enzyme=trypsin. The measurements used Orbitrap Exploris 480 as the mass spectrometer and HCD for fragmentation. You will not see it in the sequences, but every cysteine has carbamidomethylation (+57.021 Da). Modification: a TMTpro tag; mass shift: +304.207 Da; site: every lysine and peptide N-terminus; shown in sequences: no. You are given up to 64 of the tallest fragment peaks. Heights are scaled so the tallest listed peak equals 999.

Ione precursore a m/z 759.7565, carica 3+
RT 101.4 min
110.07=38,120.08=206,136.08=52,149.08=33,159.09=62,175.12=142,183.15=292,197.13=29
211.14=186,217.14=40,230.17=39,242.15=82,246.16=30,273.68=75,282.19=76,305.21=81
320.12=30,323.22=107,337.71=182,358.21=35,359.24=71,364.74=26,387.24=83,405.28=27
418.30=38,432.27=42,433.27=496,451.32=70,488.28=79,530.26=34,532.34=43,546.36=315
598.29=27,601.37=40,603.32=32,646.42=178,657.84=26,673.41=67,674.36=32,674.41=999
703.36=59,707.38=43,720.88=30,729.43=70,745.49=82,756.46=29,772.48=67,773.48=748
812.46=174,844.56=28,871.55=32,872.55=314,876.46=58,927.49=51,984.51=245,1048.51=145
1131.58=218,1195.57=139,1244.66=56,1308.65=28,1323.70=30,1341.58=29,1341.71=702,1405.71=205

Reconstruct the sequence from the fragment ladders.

Precursor at m/z 759.7565 and 3+, hence neutral mass 2276.248 Da.

y ladder, read from the C-terminal end, beginning with water plus a proton (19.018):
y1 175.12: +156.10 = R
y2 246.16: +71.04 = A
y3 359.24: +113.08 = L/I
y4 488.28: +129.04 = E
y5 601.37: +113.09 = L/I
y6 729.43: +128.06 = Q
y7 876.46: +147.03 = M(+15.99)
y9 1048.51: +172.05 = possibly D + G (order not shown)
y10 1195.57: +147.06 = F
y11 1308.65: +113.08 = L/I
y12 1405.71: +97.06 = P
Remainder from the last y ion to MH+: 871.54 = a gap that this step does not resolve

Start at 1.007 (a proton) and follow the b series from the N-terminus:
b1 433.27: +432.26 = Q with the terminal +304.21
b2 546.36: +113.09 = L/I
b3 674.41: +128.05 = Q
b4 773.48: +99.07 = V
b5 872.55: +99.07 = V

Combined: QLQVVPLF[gap 172.05]M[+15.9949]QLELAR. These steps give only the mass of each gap. I and L are not distinguished.

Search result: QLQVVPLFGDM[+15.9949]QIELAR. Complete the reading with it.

172.05 Da is GD, whose residues add up to 172.048.
Total: 2276.252 Da calculated, 2276.248 Da from the precursor.

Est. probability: 0.99
Annotated peaks:
175.12,y1
246.16,y2
359.24,y3
488.28,y4
601.37,y5
729.43,y6
876.46,y7
1048.51,y9
1195.57,y10
598.29,y10++
1308.65,y11
1405.71,y12
703.36,y12++
433.27,b1
546.36,b2
674.41,b3
773.48,b4
872.55,b5
812.46,y7-CH4SO
927.49,y8-CH4SO
984.51,y9-CH4SO
1131.58,y10-CH4SO
1244.66,y11-CH4SO
1341.71,y12-CH4SO
756.46,b4-NH3
405.28,a1
646.42,a3
745.49,a4
844.56,a5
183.15,int(PL-CO)
197.13,int(VP)
211.14,int(PL)
242.15,int(LQ)
320.12,int(FGD)
358.21,int(PLF)
530.26,int(PLFGD)
120.08,imm F
305.21,whole tag